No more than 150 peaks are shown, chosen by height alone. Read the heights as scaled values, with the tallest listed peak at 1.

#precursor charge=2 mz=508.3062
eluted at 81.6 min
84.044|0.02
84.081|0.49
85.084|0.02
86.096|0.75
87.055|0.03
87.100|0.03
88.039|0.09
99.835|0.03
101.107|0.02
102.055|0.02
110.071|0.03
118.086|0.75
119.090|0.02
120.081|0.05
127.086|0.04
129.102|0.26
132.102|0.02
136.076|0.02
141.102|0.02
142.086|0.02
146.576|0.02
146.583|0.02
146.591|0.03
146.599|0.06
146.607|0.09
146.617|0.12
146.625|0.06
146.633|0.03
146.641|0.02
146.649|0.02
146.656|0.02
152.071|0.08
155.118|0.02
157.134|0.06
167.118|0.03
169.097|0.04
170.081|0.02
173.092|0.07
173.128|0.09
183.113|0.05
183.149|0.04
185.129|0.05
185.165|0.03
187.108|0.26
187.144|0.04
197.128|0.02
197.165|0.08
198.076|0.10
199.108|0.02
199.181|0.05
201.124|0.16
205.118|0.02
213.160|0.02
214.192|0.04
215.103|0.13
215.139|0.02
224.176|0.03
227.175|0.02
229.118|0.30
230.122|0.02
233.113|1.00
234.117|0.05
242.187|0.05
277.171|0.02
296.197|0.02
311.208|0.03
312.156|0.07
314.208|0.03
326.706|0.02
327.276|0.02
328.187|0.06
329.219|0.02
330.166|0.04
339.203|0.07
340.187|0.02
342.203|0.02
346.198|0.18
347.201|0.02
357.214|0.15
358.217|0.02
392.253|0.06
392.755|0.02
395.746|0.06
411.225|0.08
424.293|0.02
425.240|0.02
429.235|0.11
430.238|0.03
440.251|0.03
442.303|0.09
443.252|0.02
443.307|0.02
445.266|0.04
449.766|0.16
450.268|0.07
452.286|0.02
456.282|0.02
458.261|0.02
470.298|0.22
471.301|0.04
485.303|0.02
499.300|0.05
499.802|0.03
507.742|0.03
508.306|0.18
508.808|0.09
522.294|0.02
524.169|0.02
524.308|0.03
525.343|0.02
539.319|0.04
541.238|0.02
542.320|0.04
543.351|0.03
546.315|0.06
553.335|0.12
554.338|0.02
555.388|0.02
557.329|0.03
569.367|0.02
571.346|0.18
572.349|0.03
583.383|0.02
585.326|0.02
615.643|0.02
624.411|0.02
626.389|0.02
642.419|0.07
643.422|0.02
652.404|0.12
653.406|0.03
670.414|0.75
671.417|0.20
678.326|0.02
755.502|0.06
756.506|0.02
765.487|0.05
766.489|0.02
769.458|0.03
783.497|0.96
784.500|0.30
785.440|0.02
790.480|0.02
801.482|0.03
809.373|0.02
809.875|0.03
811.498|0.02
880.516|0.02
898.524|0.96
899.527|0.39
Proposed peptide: KLDITVLDV
Confidence: 99%
Chemical formula: C46H82N10O15
Calculated mass: 1014.5961 Da
Intensity explained: 79%
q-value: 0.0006
Source protein: Protocadherin Fat 4 (FAT4, Q6V0I7)
Protein positions: 2654-2662
Protein's organism: Homo sapiens
Observed mass: 1014.598 Da
Residues the ladder does not order: K1-L2
Labelled peaks:
y2 233.113
b8 898.524
b7 783.497
y1 118.086
L/I immonium 86.096
b6 670.414
K-NH3 immonium 84.081
b8 M+1 899.527
b7 M+1 784.500
internal-LD 229.118
b4 470.298
b6 M+1 671.417
y3 346.198
b5 571.346
precursor²⁺ 508.306
internal-TV 201.124
b8²⁺ 449.766
b3 357.214
y2-H2O 215.103
b6-H2O 652.404
b5-H2O 553.335
internal-DITV 429.235
D immonium 88.039
a4 442.303
precursor²⁺ M+1 508.808
internal-TV-CO 173.128
a6 642.419
internal-DIT-H2O 312.156
b8²⁺ M+1 450.268
b3-H2O 339.203
y5 546.315
a7 755.502
b7²⁺ 392.253
y3-H2O 328.187
y2 M+1 234.117
b2 242.187
precursor-H2O²⁺ 499.300
b7-H2O 765.487
internal-TV-H2O 183.113
internal-DIT 330.166
b4 M+1 471.301
a2 214.192
y4 445.266
internal-IT-CO 187.144
b5 M+1 572.349
b6-H2O M+1 653.406
a5 543.351
precursor-H2O²⁺ M+1 499.802
L/I immonium M+1 87.100
internal-VL-CO 185.165
b2-H2O 224.176
internal-ITV 314.208
internal-DITV M+1 430.238
b6-H2O²⁺ 326.706
internal-VL 213.160
b4-H2O 452.286
internal-ITV-H2O 296.197
internal-LD M+1 230.122
b8-H2O 880.516
y1 M+1 119.090
b7-H2O M+1 766.489
a1 101.107
internal-IT 215.139
a7 M+1 756.506
y3 M+1 347.201
b7²⁺ M+1 392.755
b3 M+1 358.217
a6 M+1 643.422
b3-NH3 340.187
K-NH3 immonium M+1 85.084
internal-IT-H2O 197.128
internal-LDIT 443.252
internal-LDI 342.203
a4 M+1 443.307
b5-H2O M+1 554.338
a3 329.219
b5-H2O²⁺ 277.171

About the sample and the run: The sample was prepared from Homo sapiens. Recorded for this sample: run type: fraction series; strain: SK-N-MC expressing HLA-A*02:01; material: cells; health: Ewing sarcoma; treatment: interferon gamma; dose: 100 IU/mL; time: 24 h; extract: HLA class I peptides (bb7.2 immunoprecipitation); fraction: 8. No digest: the peptides were measured without adding a protease. The mass spectrometer used was Orbitrap Fusion, with HCD as the fragmentation method.